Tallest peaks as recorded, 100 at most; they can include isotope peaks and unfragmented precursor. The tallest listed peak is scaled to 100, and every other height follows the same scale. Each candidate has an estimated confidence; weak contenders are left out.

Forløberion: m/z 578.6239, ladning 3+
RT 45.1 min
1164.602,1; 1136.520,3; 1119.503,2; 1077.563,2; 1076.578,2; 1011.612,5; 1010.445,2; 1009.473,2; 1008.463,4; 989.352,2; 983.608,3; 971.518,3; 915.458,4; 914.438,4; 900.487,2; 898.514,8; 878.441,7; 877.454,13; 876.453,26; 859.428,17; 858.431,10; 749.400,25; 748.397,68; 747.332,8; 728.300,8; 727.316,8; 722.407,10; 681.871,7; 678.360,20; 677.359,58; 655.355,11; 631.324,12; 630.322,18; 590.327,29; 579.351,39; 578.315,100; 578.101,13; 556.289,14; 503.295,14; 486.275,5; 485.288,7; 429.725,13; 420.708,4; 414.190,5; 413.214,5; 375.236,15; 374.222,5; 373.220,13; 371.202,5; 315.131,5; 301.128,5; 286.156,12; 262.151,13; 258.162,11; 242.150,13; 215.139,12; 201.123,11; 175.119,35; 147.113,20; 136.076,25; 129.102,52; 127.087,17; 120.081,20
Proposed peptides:
- VWNNGSSLQASSQLSR, probability 99%
Chemical formula: C72H116N24O26; Bonds covered: 10 of 15; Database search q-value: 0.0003; Protein: Transcriptional repressor p66 alpha (Gatad2a, Q8CHY6); Neutral mass: 1732.850 Da
Peak assignments:
m/z 748.397: y7
m/z 677.359: y6
m/z 175.119: y1
m/z 590.327: y5
m/z 876.453: y8
m/z 749.400: y7 13C
m/z 678.360: y6 13C
m/z 859.428: y8-17
m/z 375.236: y3
m/z 503.295: y4
m/z 242.150: internal-LQ
m/z 877.454: y8 13C
m/z 262.151: y2
m/z 429.725: y8-18^2
m/z 286.156: b2
m/z 258.162: a2
m/z 201.123: internal-SL
m/z 728.300: b7-17
m/z 727.316: b7-18
m/z 485.288: y4-18
m/z 301.128: internal-WN
m/z 1076.578: y10

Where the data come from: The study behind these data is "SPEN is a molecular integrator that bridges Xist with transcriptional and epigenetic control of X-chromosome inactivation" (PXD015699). Sampled organism(s): Mus musculus. Sample conditions: material: nuclear extract; extract: GFP-trap immunoprecipitate. Enzyme: trypsin. Fragmentation by HCD; spectra measured on Q Exactive HF-X.